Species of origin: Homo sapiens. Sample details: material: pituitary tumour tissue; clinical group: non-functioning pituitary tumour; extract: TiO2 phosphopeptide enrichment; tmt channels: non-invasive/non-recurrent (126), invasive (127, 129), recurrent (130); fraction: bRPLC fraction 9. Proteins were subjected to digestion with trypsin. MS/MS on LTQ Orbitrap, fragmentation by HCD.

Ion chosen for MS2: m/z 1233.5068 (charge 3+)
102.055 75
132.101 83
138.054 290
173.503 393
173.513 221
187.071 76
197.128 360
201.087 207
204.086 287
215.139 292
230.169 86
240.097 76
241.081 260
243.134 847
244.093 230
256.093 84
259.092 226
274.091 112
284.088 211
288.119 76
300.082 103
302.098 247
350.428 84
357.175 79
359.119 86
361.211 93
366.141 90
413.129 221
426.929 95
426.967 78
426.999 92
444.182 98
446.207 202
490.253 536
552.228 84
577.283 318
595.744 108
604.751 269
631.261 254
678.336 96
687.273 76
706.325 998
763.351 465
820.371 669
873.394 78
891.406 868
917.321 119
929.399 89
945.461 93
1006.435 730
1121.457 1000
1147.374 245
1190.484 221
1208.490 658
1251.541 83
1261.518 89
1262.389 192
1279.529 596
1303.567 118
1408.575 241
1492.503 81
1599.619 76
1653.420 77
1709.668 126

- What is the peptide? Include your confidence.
  (+229.16)-MESEGGADDSAEEGDLLDDDDNEDRGDDQLEL
How sure: confident, 99%

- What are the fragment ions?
  - imm(E), 102.06
- y1, 132.10
- EG internal, 187.07
- AE internal, 201.09
- whole tag, 230.17
- EE-H2O internal, 241.08
- y2-H2O, 243.13
- NE internal, 244.09
- EE internal, 259.09
- SAE internal, 288.12
- ADD internal, 302.10
- DQL internal, 357.18
- DNE internal, 359.12
- b1, 361.21
- DRGD internal, 444.18
- b2, 490.25
- b3, 577.28
- a4, 678.34
- b4, 706.33
- b5, 763.35
- b6, 820.37
- b7-H2O, 873.39
- b7, 891.41
- y8, 945.46
- b8, 1006.44
- b9, 1121.46
- b10-H2O, 1190.48
- b10, 1208.49
- a11, 1251.54
- b11-H2O, 1261.52
- b11, 1279.53
- y11, 1303.57
- b12, 1408.58
- b15, 1709.67

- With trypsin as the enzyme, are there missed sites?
  1, located after R25.